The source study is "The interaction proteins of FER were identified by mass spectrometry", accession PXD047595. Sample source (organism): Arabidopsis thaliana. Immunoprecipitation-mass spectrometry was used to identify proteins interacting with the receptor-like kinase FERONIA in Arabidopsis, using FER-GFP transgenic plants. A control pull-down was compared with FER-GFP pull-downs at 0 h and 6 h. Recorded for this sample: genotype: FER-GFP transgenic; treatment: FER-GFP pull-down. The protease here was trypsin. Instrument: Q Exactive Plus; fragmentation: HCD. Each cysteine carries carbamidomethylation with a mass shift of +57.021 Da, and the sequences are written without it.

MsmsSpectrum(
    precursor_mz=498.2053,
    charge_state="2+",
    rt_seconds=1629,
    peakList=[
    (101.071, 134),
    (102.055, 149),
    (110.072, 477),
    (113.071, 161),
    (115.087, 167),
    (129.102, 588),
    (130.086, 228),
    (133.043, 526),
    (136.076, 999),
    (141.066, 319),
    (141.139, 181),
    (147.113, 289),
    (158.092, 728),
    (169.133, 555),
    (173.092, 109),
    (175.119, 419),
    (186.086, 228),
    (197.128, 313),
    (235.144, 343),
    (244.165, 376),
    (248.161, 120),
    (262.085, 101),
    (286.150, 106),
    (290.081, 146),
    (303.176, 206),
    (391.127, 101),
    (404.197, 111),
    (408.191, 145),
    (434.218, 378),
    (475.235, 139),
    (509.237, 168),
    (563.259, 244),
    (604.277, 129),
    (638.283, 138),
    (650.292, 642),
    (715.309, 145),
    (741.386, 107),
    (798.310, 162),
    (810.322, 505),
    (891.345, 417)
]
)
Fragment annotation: 175.119 [y1 +R], 303.176 [y3 +GA], 434.218 [y4 +M], 563.259 [y5 +E], 650.292 [y6 +S], 810.322 [y7 +C], 186.086 [b2 +NA], 286.150 [y3-NH3], 158.092 [a2], 102.055 [E immonium], 133.043 [C(cam) immonium]
Candidates:
1. NACSEMGAR 99%
Modifications: only the fixed ones | Mass error: -0.0 ppm | Bond coverage: 6 of 8 | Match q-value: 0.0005 | Precursor neutral mass: 994.396 Da | Cleavage: one end was not made by the enzyme | Stretches of unproven order: N1-A2, G7-A8